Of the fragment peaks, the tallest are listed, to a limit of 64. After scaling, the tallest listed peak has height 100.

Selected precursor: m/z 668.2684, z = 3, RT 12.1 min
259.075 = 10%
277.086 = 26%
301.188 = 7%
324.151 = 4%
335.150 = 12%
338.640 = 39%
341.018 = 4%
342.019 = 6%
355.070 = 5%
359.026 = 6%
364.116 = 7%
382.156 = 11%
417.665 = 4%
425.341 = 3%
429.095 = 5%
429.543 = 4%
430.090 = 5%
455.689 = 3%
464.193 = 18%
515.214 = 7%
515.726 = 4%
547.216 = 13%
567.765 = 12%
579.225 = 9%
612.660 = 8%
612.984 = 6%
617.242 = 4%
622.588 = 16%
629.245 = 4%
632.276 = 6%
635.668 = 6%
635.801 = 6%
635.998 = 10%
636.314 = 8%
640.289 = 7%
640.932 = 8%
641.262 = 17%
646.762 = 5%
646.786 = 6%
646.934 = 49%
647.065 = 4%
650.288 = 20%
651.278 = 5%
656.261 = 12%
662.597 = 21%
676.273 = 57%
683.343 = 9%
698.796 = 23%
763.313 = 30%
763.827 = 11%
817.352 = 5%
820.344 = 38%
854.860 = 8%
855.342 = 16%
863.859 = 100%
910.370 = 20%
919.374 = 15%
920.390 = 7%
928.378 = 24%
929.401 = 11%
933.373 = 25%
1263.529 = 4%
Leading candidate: M[+15.9949]ESNENRTDFSPDEC[+57.0215]R 0.99
Modified residues: oxidation on M1 and carbamidomethylation on C15 | Elemental formula: C77H119N25O34S2 | Intensity explained: 65% | Cleavages seen: 10 of 15 | Protein match: oxoglutarate dehydrogenase (succinyl-transferring) (sucA, Q1CZK3) | Residues: 200-215 | Taxon: Myxococcus xanthus | Residues whose order the peaks leave open: N4-E5, N6-D9, C15-R16
Fragment ions: 335.150: y2; 464.193: y3; 579.225: y4; 676.273: y5; 338.640: y5²⁺; 763.313: y6; 382.156: y6²⁺; 910.370: y7; 455.689: y7²⁺; 698.796: y11²⁺; 820.344: y13²⁺; 863.859: y14²⁺; 928.378: y15²⁺; 277.086: b2; 364.116: b3; 547.216: b9²⁺; 854.860: y14-H2O²⁺; 855.342: y14-NH3²⁺; 919.374: y15-H2O²⁺; 259.075: b2-H2O; 1263.529: b11-CH4SO; 646.934: precursor-CH4SO³⁺; 662.597: precursor-NH3³⁺

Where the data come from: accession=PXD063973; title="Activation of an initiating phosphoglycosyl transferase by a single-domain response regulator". The sample was sourced from Myxococcus xanthus DK 1622. Recorded for this sample: strain: DK1622 background; material: cells. The digestion used trypsin. Acquisition: HCD on Orbitrap Exploris 480.